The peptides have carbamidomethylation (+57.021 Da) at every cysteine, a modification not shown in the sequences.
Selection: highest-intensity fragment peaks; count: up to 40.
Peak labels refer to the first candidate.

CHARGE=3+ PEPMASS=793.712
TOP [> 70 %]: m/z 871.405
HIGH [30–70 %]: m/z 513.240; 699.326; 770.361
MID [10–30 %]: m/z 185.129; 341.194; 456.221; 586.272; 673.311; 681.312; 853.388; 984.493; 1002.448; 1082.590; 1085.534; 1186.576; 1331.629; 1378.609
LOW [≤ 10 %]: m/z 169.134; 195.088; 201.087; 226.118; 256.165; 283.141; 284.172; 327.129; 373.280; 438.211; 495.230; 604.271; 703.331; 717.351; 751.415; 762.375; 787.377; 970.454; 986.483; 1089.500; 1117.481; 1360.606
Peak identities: 284.172 = y2 +HK; 341.194 = y3 +G; 456.221 = y4 +N[Deamidated]; 513.240 = y5 +G; 699.326 = y6 +W; 770.361 = y7 +A; 871.405 = y8 +T; 984.493 = y9 +I; 1085.534 = y10 +T; 1186.576 = y11 +T; 283.141 = b3 +GPQ; 604.271 = b6 +GTY; 717.351 = b7 +L; 438.211 = y4-H2O; 853.388 = y8-H2O; 586.272 = b6-H2O; 1089.500 = b12-NH3; 1378.609 = b15-NH3; 195.088 = GH internal; 226.118 = PQ internal
Ranked matches:
#1 GPQGTYLSGSTGSTTITAWGN[Deamidated]GHK, 0.98
Elemental formula: C102H155N29O37
Share of listed intensity explained: 70%
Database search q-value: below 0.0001
Protein's organism: Sordaria macrospora
Observed mass: 2378.114 Da

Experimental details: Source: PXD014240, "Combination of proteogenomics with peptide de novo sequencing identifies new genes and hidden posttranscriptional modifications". The biological material was derived from Sordaria macrospora. Conditions of this sample: strain: R19027 (wild type); genotype: wild type; genome: PRJNA391581; material: mycelium; time: 7 days; medium: BMM liquid medium; method: trypsin digestion, pH 8. The enzyme used for digestion was trypsin.